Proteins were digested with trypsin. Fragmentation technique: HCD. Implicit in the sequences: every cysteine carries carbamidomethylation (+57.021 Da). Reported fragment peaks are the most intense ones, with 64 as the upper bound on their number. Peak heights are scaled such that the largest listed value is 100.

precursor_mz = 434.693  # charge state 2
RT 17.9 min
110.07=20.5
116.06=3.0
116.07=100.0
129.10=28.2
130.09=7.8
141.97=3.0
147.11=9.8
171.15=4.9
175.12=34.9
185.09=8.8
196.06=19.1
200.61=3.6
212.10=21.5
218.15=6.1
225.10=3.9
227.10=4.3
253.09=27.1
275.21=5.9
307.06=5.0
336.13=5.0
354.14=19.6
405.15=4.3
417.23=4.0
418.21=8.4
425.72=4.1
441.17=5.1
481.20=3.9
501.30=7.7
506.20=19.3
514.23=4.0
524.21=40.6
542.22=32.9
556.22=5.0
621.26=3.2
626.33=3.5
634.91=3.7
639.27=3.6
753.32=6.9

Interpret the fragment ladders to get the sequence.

For precursor m/z 434.693 and charge 2+: neutral mass 867.371 Da.

b series, read from the N-terminus, starting from a proton (1.007):
b2 253.09: +252.08 = maybe D + H; order not shown
b3 354.14: +101.05 = T
b4 441.17: +87.03 = S
b5 542.22: +101.05 = T
b6 639.27: +97.05 = P
b7 753.32: +114.05 = N
Last b -> MH+ - H2O (whole peptide): 97.05 = P

Putting the steps together: {252.08}TSTPNP. This is not a full sequence.

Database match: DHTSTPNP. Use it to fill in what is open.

DH accounts for the 252.08 gap (calc. 252.086).
Total: 867.372 Da calculated, 867.371 Da from the precursor.

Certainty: 99%
Annotated peaks:
| m/z | ion |
|---|---|
| 110.07 | imm. H |
| 116.07 | y1 |
| 212.10 | y2-18 |
| 225.10 | a2 |
| 253.09 | b2 |
| 336.13 | b3-18 |
| 354.14 | b3 |
| 441.17 | b4 |
| 524.21 | b5-18 |
| 542.22 | b5 |
| 621.26 | b6-18 |
| 639.27 | b6 |
| 753.32 | b7 |